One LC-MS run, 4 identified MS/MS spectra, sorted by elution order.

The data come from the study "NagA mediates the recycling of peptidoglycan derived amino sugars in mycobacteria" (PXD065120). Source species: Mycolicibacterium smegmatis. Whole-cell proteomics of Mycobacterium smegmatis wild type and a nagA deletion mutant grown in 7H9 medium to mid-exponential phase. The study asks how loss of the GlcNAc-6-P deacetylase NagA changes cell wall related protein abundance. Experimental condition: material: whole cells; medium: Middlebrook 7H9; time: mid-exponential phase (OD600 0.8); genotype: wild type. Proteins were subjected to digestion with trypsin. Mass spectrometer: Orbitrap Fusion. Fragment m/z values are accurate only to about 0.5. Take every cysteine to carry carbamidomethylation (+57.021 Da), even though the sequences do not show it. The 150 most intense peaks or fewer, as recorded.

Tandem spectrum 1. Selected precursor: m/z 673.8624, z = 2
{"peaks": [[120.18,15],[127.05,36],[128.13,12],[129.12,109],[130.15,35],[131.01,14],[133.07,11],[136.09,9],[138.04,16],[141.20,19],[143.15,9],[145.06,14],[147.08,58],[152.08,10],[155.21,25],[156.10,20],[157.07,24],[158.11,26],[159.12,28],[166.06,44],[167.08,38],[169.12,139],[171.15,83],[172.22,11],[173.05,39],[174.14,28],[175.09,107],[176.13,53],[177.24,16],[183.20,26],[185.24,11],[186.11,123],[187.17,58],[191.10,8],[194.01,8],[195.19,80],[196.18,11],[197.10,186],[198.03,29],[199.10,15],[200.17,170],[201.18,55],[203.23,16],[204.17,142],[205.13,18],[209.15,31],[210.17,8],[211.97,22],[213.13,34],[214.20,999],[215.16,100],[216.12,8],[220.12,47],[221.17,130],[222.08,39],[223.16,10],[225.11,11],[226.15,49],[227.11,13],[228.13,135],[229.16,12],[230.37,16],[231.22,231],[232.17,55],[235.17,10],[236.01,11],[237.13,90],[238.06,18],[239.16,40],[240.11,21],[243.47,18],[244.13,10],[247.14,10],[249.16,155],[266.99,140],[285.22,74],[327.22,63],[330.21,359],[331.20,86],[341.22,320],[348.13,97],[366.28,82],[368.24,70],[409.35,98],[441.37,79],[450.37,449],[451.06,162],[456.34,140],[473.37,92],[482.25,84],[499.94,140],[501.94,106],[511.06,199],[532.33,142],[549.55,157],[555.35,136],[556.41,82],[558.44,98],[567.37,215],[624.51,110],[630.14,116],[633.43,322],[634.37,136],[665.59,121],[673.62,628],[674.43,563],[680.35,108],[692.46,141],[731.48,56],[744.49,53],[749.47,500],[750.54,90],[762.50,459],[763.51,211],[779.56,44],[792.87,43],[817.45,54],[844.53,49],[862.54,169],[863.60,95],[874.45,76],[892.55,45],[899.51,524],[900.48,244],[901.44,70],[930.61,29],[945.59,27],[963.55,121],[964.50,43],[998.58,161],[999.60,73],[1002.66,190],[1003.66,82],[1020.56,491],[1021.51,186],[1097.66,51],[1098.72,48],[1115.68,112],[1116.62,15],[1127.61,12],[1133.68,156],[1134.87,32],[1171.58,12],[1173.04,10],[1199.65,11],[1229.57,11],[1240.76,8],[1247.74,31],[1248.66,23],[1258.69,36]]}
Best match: GRILGAFEQAER (90%)
Precursor error: -0.0 ppm
Share of listed intensity explained: 20%
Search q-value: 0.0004
Protein match: NADH:ubiquinone reductase (non-electrogenic) (ndh, A0QYD6)
Location: 146-157
Peak assignments:
y1-H2O: 157.07
y1-NH3: 158.11
y1: 175.09
a2: 186.11
b2-NH3: 197.10
b2: 214.20
b3: 327.22
y9++: 511.06
y10++: 567.37
y6: 779.56
b8: 844.53
y9: 1020.56
y9 isotope: 1021.51
y10-H2O: 1115.68
y10: 1133.68
y10 isotope: 1134.87

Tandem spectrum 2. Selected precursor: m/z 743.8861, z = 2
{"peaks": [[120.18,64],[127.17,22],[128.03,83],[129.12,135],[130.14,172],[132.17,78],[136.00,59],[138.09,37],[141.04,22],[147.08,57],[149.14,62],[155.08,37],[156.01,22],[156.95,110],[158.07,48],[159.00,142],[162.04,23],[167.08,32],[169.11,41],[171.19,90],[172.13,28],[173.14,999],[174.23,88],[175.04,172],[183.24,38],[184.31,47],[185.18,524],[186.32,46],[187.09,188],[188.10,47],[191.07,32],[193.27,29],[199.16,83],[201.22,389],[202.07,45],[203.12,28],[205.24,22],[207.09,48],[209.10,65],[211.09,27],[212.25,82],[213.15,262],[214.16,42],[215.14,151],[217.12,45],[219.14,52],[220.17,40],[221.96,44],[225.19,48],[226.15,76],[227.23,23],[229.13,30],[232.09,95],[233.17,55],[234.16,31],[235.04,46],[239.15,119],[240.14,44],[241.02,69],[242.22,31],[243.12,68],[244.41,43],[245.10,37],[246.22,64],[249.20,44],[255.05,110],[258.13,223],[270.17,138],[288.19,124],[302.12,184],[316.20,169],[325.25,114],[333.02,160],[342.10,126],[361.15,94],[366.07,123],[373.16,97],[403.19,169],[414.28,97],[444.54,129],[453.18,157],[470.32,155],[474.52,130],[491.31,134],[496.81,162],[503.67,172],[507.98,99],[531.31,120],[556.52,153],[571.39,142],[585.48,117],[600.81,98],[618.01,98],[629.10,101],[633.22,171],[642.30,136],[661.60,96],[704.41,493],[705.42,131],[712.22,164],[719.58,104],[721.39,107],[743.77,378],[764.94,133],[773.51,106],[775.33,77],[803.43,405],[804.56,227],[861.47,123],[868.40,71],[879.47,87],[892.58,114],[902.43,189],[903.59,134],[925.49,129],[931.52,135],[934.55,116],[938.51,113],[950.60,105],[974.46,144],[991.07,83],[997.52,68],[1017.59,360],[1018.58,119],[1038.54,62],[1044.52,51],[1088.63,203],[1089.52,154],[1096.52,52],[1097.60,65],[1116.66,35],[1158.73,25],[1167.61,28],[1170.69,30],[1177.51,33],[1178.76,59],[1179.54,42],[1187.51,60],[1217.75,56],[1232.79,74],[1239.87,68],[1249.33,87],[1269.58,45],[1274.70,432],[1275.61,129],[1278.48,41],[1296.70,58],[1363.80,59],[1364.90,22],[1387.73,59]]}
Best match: VIGEADVVAYHSAR (99%)
Precursor error: +0.0 ppm
Share of listed intensity explained: 31%
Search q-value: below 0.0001
Protein match: Cobalamin biosynthesis protein cobIJ (MSMEG_3873, A0QZ26)
Location: 29-42
Peak assignments:
immonium Y: 136.00
y1: 175.04
a2: 185.18
b2: 213.15
y2-NH3: 229.13
y2: 246.22
b3: 270.17
y3-NH3: 316.20
y3: 333.02
b5 or y4: 470.32
b6: 585.48
y5: 633.22
y6: 704.41
y6 isotope: 705.42
y7: 803.43
y7 isotope: 804.56
y8: 902.43
y8 isotope: 903.59
y9: 1017.59
y9 isotope: 1018.58
y10: 1088.63
y10 isotope: 1089.52
y11: 1217.75
y12: 1274.70
y12 isotope: 1275.61
y13: 1387.73

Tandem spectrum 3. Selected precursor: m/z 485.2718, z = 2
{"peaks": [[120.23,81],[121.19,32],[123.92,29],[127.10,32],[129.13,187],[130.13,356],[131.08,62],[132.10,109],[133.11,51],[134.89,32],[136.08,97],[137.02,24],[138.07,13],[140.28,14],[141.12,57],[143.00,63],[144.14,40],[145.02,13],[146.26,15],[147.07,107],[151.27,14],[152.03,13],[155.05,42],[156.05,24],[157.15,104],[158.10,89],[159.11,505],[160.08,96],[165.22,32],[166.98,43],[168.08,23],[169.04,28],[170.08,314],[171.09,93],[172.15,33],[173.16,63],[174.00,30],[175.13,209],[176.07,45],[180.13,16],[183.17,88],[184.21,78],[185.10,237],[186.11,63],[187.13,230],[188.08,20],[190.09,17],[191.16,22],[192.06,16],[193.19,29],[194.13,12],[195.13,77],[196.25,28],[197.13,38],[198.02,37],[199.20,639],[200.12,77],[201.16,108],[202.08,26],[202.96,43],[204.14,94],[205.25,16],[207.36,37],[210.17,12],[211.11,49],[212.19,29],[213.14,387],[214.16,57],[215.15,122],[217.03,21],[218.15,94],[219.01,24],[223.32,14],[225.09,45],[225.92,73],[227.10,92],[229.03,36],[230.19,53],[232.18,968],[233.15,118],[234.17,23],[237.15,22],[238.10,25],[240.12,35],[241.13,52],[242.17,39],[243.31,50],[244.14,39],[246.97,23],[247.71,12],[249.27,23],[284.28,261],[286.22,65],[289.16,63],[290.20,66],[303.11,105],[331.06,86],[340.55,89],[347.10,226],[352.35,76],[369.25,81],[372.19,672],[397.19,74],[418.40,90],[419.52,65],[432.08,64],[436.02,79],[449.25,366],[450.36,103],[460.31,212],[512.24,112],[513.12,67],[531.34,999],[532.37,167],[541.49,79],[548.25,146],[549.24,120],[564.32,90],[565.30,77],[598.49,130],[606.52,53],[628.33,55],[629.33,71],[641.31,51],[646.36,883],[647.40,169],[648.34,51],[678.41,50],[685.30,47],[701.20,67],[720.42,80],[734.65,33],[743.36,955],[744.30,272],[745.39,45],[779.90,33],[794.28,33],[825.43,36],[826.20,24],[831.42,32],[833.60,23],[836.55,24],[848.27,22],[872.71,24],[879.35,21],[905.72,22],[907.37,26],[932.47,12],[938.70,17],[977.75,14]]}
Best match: LLPDALDGR (99%)
Precursor error: -0.0 ppm
Share of listed intensity explained: 43%
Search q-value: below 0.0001
Peak assignments:
y1-H2O: 157.15
y1: 175.13
a2: 199.20
y2-NH3: 215.15
b2: 227.10
y2: 232.18
y3: 347.10
y7++: 372.19
y4: 460.31
y5: 531.34
y5 isotope: 532.37
y6-H2O: 628.33
y6-NH3: 629.33
y6: 646.36
y6 isotope: 647.40
b7-H2O: 720.42
y7: 743.36
y7 isotope: 744.30

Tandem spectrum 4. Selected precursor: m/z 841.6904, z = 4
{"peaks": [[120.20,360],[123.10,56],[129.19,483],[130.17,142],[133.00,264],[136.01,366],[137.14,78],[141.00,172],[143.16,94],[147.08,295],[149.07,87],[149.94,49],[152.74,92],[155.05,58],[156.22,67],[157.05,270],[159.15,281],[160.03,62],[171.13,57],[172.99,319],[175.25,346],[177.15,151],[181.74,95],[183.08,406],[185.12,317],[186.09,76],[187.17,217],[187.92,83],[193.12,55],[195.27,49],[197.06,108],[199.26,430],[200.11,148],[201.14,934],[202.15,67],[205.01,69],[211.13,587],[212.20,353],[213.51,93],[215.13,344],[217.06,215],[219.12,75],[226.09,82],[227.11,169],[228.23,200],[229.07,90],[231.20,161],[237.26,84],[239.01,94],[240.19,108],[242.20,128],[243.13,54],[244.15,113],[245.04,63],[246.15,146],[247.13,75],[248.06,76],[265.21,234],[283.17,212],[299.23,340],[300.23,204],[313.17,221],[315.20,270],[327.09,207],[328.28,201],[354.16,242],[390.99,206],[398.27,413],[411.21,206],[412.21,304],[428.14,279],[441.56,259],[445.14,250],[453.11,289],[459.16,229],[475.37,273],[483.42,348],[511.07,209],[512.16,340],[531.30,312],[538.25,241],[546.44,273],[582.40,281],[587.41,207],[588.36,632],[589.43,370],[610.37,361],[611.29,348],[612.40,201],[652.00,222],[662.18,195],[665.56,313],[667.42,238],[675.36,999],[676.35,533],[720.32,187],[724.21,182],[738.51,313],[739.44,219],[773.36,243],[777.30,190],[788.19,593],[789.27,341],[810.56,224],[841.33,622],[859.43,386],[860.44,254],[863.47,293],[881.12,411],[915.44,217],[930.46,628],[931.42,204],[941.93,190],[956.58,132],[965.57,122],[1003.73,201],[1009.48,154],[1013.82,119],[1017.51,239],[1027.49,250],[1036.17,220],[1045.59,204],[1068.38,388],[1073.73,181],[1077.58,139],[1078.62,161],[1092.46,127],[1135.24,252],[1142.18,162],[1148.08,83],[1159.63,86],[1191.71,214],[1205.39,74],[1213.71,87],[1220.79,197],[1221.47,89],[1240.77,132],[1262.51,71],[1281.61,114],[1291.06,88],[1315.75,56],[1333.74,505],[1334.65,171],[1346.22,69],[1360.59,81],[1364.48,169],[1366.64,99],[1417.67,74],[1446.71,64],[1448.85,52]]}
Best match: AELPLIEEWFEFVGEKLPTGLKDEFDALK (99%)
Precursor error: -0.0 ppm
Share of listed intensity explained: 22%
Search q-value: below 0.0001
Protein match: Phosphoenolpyruvate carboxykinase [GTP] (pckG, A0QP32)
Location: 573-601
Peak assignments:
immonium F: 120.20
y1-H2O: 129.19
y1: 147.08
immonium W: 159.15
a2: 172.99
b2-H2O: 183.08
b2: 201.14
y2-H2O: 242.20
b4: 411.21
y8++: 483.42
y14++: 788.19
y16++: 881.12
y17++: 930.46
y8: 965.57
y19++: 1068.38
y9: 1078.62
y20++: 1142.18
y12-H2O: 1315.75
y12: 1333.74
y12 isotope: 1334.65
y23++: 1364.48
y13: 1446.71